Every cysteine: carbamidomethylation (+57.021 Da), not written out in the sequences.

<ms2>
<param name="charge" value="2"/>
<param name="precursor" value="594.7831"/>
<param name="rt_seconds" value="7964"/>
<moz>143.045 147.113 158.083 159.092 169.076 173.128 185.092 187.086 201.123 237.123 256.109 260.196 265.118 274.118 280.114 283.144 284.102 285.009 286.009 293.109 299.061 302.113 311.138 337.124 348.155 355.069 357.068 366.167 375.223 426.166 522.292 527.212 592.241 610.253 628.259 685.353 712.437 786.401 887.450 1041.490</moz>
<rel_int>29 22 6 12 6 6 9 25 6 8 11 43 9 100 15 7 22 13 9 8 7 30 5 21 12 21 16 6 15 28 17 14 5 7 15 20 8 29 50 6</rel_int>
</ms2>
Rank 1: DWTTYFDIK 0.99
PTMs: none | Chemical formula: C57H77N11O17 | Error: +1.5 ppm | Backbone bonds with an ion: 7 of 8 | Precursor neutral mass: 1187.552 Da | Order not shown by the fragments: D1-W2
Ions assigned: [(274.118, "a2"), (887.450, "y7"), (260.196, "y2"), (302.113, "b2"), (786.401, "y6"), (426.166, "int YFD"), (284.102, "b2-18"), (147.113, "y1"), (685.353, "y5"), (522.292, "y4"), (375.223, "y3"), (527.212, "int TYFD"), (348.155, "int TTY-18"), (159.092, "imm(W)"), (265.118, "int TY"), (237.123, "int TY-28"), (283.144, "int YF-28"), (366.167, "int TTY"), (311.138, "int YF")]

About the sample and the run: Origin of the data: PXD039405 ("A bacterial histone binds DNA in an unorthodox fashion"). Sample details: organism: Bdellovibrio bacteriovorus; material: cells; extract: whole cell extract; method: Q Exactive, HCD, 120 min gradient. Cleaved with trypsin. Fragmented using HCD.